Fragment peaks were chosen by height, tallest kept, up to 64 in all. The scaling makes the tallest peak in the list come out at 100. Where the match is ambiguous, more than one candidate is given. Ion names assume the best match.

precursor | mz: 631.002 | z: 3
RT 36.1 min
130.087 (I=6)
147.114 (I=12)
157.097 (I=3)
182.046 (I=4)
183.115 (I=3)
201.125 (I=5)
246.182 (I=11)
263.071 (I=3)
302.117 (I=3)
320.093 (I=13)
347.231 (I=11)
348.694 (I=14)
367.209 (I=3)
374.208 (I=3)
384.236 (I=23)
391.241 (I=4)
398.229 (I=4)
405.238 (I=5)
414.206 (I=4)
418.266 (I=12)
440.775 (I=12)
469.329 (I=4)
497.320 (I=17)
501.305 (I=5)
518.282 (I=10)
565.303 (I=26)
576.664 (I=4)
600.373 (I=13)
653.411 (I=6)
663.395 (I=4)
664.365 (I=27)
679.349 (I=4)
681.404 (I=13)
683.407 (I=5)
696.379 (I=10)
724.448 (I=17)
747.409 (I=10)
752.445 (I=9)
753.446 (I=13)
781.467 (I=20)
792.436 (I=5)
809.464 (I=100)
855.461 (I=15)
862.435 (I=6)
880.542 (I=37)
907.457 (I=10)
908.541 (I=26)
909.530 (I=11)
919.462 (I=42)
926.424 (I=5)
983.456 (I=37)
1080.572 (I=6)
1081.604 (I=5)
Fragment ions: 147.114 [y1], 246.182 [y2], 347.231 [y3], 418.266 [y4], 565.303 [y5], 664.365 [y6], 926.424 [y8], 983.456 [y9], 384.236 [b3], 497.320 [b4], 681.404 [b6], 752.445 [b7], 809.464 [b8], 405.238 [b8^2], 908.541 [b9], 1080.572 [b11], 130.087 [y1-NH3], 201.125 [y4-NH3^2], 501.305 [y5-CH4SO], 600.373 [y6-CH4SO], 747.409 [y7-CH4SO], 862.435 [y8-CH4SO], 919.462 [y9-CH4SO], 367.209 [b3-NH3], 663.395 [b6-H2O], 792.436 [b8-NH3], 469.329 [a4], 653.411 [a6], 724.448 [a7], 781.467 [a8], 880.542 [a9], 157.097 [int GV], 263.071 [int DM[+15.9949]], 320.093 [int GDM[+15.9949]]
Proposed sequence: LNRLPSAGVGDM[+15.9949]VM[+15.9949]ATVK
Certainty: 0.99
PTMs: oxidation on M12 and oxidation on M14
Formula: C79H139N23O26S2
Monoisotopic mass: 1889.9703 Da
Explained intensity: 80%
Bonds covered: 14 of 17
Protein: Large ribosomal subunit protein uL14 (rpl23, Q54G86)
Protein positions: 46-63
Species: Dictyostelium discoideum
Neutral mass: 1889.984 Da
Order not shown by the fragments: L1-R3, P5-S6

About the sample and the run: Organism: Dictyostelium discoideum. The protease here was trypsin. The instrument was Q Exactive, and the fragmentation method was HCD.